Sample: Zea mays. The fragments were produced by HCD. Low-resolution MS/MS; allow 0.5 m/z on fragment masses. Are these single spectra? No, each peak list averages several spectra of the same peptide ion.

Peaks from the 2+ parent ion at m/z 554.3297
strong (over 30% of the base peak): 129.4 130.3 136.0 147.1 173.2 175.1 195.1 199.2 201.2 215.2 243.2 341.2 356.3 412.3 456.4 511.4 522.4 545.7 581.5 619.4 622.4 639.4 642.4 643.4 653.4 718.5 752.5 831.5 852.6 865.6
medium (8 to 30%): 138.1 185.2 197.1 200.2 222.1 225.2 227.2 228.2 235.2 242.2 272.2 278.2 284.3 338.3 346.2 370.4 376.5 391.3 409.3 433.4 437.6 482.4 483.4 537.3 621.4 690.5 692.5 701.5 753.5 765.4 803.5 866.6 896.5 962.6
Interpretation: ELLLQVAGHK [firm, 99%]
Mods: none
Elemental formula: C50H86N14O14
Monoisotopic mass: 1106.6448 Da
Matched intensity: 39%
Peak annotations: 147.1 y(1)+ +K, 284.3 y(2)+ +H, 341.2 y(3)+ +G, 412.3 y(4)+ +A, 511.4 y(5)+ +V, 639.4 y(6)+ +Q, 752.5 y(7)+ +L, 865.6 y(8)+ +L, 433.4 y(8)++, 243.2 b(2)+ +EL, 356.3 b(3)+ +L, 621.4 y(6)-H2O+, 225.2 b(2)-H2O+, 338.3 b(3)-H2O+, 215.2 a(2)+, 545.7 precursor-H2O++, 753.5 y(7)+ isotope, 866.6 y(8)+ isotope